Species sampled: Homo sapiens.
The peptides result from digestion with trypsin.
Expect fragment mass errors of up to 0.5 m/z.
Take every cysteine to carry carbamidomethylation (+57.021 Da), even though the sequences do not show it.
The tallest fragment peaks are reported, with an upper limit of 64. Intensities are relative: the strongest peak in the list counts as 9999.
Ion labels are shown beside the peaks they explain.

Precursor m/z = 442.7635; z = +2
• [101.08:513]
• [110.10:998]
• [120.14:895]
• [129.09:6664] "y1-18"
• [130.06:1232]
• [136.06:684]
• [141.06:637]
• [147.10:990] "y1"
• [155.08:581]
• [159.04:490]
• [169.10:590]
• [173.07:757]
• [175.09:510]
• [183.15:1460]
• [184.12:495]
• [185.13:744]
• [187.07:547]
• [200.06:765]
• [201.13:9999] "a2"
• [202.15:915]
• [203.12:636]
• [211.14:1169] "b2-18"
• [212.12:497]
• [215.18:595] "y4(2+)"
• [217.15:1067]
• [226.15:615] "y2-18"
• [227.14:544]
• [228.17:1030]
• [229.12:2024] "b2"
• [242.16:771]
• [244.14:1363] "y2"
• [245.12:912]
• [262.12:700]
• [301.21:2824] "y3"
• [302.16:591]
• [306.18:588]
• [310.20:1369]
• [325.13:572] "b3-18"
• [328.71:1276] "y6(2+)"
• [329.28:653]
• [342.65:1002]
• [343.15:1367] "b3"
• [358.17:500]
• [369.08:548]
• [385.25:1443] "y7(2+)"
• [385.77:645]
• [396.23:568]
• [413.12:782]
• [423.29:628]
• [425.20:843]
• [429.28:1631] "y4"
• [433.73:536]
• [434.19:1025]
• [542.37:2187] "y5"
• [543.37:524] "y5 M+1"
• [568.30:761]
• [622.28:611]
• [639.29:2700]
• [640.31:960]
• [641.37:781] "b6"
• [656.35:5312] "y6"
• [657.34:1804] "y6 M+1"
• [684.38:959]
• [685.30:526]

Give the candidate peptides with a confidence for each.
DLNLKGPK
How sure: 99%

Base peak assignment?
The peak at m/z 201.13 belongs to a2, i.e. the first 2 residues (DL), charge 1+, minus CO.

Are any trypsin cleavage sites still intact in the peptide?
1 found, after K5.

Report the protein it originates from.
Neuroblast differentiation-associated protein AHNAK (AHNAK, Q09666), residues 1329 to 1336.